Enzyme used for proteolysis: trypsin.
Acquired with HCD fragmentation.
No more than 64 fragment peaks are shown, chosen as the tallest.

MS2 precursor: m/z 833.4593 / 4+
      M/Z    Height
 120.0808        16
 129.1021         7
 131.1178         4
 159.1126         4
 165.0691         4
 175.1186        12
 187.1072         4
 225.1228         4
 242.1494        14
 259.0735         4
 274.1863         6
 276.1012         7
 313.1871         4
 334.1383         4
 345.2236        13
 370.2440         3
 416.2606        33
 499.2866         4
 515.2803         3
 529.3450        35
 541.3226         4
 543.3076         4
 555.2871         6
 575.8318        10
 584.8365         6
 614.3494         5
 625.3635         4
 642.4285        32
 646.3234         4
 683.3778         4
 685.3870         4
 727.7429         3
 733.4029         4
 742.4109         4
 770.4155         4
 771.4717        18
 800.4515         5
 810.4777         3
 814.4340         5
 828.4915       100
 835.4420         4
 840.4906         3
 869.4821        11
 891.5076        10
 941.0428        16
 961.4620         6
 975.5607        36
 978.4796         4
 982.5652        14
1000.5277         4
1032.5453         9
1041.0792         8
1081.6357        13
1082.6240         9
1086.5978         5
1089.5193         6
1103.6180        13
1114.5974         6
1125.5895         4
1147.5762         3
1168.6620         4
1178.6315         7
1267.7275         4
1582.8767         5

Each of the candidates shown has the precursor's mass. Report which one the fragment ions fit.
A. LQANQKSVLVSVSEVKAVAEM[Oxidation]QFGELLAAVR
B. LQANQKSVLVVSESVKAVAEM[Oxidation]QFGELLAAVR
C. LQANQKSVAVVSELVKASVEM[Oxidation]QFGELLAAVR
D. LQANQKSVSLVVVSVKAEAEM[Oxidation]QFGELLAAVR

Option A.

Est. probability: 0.99
Assigned peaks:
- imm. F, 120.0808
- int SV-CO, 159.1126
- y1, 175.1186
- int SV, 187.1072
- b2-NH3, 225.1228
- b2, 242.1494
- y2, 274.1863
- int M[Oxidation]Q, 276.1012
- b3, 313.1871
- int FGE, 334.1383
- y3, 345.2236
- int KAVA, 370.2440
- y4, 416.2606
- y5, 529.3450
- b10^2, 541.3226
- y10-H2O^2, 543.3076
- b5, 555.2871
- b11-H2O^2, 575.8318
- b11^2, 584.8365
- b12-H2O^2, 625.3635
- y6, 642.4285
- b6, 683.3778
- b14-H2O^2, 733.4029
- b14^2, 742.4109
- b7, 770.4155
- y7, 771.4717
- y8-H2O, 810.4777
- y8, 828.4915
- b8, 869.4821
- b17^2, 891.5076
- b18^2, 941.0428
- y9, 975.5607
- b9, 982.5652
- y19^2, 1032.5453
- b20^2, 1041.0792
- b10, 1081.6357
- y10-NH3, 1086.5978
- y10, 1103.6180
- b21^2, 1114.5974
- y21^2, 1125.5895
- b11, 1168.6620
- b22^2, 1178.6315
- b12, 1267.7275
- b15, 1582.8767